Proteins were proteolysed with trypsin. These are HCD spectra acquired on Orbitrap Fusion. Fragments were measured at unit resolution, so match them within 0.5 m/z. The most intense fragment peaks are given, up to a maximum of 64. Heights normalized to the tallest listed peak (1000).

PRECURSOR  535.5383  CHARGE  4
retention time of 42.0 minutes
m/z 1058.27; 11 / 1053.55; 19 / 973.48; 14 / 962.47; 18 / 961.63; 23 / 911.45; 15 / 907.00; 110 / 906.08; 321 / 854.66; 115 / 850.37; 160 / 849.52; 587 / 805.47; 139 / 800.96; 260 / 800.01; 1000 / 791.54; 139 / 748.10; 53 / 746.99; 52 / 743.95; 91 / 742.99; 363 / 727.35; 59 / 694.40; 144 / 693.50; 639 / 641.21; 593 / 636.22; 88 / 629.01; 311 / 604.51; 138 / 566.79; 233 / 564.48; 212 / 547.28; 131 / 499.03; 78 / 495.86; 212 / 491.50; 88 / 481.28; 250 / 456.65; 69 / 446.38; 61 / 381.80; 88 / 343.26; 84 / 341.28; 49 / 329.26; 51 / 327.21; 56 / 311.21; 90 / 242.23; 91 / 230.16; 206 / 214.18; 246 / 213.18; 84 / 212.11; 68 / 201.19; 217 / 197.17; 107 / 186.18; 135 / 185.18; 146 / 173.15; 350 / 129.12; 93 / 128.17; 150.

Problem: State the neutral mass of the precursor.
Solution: M = (m/z − 1.00728) × 4 = 2138.124 Da.

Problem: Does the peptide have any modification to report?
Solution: None.

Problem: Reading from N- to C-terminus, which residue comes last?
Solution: Arginine, R.

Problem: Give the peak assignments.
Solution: 173.15 a2, 201.19 b2, 311.21 b3-H2O, 329.26 b3, 381.80 y6 2+, 446.38 y7 2+, 495.86 y12 3+ or y8 2+, 564.48 y9 2+, 604.51 y15 3+, 629.01 y10 2+, 693.50 y11 2+, 742.99 y12 2+, 791.54 b14 2+, 800.01 y13 2+, 849.52 y14 2+, 906.08 y15 2+

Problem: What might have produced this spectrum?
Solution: VTQLVNVEEHVEGFRQVR
Conf.: very strong